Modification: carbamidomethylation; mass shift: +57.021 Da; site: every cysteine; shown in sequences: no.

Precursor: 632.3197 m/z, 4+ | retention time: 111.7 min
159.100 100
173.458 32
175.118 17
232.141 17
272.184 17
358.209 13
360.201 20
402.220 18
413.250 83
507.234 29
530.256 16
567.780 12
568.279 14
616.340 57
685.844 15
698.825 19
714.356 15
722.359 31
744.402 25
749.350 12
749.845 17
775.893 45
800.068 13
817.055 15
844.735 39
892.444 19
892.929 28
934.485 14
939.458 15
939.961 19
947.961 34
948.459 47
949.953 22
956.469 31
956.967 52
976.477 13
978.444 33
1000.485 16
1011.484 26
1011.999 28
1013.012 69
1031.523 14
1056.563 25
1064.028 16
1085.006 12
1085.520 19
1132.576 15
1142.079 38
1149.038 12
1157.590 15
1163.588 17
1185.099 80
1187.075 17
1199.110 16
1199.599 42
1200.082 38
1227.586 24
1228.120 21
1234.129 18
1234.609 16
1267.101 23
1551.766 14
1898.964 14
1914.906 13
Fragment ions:
175.118	y1 +R
159.100	z1 +R
272.184	z2 +L
685.844	z13^2+
714.356	z14^2+ +G
892.444	z17^2+ +EVQ
402.220	c4
616.340	c6 +IT
744.402	c7 +Q
1157.590	c11
956.469	c19^2+
1013.012	c20^2+ +L
1185.099	c23^2+ +CAL
1163.588	z11+H
956.967	c19^2+ iso1
Proposed peptides:
  GGNRITQEVQGAHDGGVFALCALR (90%)
Modifications: only the fixed ones; Formula: C106H172N36O34S; Calculated monoisotopic mass: 2525.2557 Da; Precursor error: -2.4 ppm; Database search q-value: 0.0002; Source protein: Echinoderm microtubule-associated protein-like 2 (Eml2, Q7TNG5); Location: 281-304; Measured neutral mass: 2525.250 Da

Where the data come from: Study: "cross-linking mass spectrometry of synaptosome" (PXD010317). Sample species: Mus musculus. Sample details: run type: fraction series; strain: C57BL/6; material: hippocampus; extract: synaptosome fraction; treatment: DSSO cross-linking; fraction: SCX fraction 19. The digesting enzyme was trypsin. Instrument used: LTQ Orbitrap Elite. Fragmentation used: ETD.